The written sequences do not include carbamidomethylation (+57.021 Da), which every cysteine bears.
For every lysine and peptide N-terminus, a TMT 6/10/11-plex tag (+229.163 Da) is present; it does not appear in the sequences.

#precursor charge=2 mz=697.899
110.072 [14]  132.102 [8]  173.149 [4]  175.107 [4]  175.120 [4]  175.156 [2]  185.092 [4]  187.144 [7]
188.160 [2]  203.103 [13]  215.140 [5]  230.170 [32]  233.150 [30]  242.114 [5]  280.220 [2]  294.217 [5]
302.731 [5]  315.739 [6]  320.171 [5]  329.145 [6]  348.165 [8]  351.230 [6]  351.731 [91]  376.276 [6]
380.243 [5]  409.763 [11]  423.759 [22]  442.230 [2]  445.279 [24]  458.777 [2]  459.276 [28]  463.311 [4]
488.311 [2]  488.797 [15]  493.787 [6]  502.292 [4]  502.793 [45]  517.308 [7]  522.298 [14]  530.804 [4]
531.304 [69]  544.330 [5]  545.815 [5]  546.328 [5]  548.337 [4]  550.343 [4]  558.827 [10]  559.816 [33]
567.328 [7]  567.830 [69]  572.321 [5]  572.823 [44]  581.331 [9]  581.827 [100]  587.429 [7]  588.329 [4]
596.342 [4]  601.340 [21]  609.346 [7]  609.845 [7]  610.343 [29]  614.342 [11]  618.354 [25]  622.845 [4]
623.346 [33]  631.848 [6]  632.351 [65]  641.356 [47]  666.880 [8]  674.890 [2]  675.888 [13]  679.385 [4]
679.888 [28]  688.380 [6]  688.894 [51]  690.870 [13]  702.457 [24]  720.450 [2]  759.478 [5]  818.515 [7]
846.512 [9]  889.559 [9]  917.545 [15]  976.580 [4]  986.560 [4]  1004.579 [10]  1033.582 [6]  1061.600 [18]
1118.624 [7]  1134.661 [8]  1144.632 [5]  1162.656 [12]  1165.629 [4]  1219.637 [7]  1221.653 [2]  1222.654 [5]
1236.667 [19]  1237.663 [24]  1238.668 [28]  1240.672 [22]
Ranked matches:
1. KDGSASGTTL (firm, 99%)
Formula: C53[13C]8H105N13[15N]2O21; Theoretical neutral mass: 1393.7819 Da; Explained intensity: 45%; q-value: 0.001; Order not shown by the fragments: none
Interpreted peaks: y_1 = 132.102, TT-CO internal = 175.107, TT-H2O internal = 185.092, TT internal = 203.103, y_2-H2O = 215.140, whole tag = 230.170, y_2 = 233.150, b_5 2+ = 459.276, b_6-H2O 2+ = 493.787, b_6 2+ = 502.793, b_7-H2O 2+ = 522.298, b_7 2+ = 531.304, b_8-H2O 2+ = 572.823, b_8 2+ = 581.827, b_1 = 587.429, b_9-H2O 2+ = 623.346, b_9 2+ = 632.351, p-H2O 2+ = 688.894, b_2 = 702.457, b_3 = 759.478, a_4 = 818.515, b_4 = 846.512, b_5 = 917.545, a_6 = 976.580, b_6-H2O = 986.560, b_6 = 1004.579, b_7 = 1061.600, b_8-H2O = 1144.632, b_8 = 1162.656

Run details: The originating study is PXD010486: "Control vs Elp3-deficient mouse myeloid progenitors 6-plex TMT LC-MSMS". Sampled organism(s): Mus musculus. The sample: material: bone marrow myeloid progenitor cells (Lineage- Sca1- Kit+); genotypes mixed: control (Elp3 floxed) and Elp3-deficient (Elp3 floxed vav-iCre), 3 each. Proteolysis was carried out with trypsin. Instrument for these spectra: Q Exactive.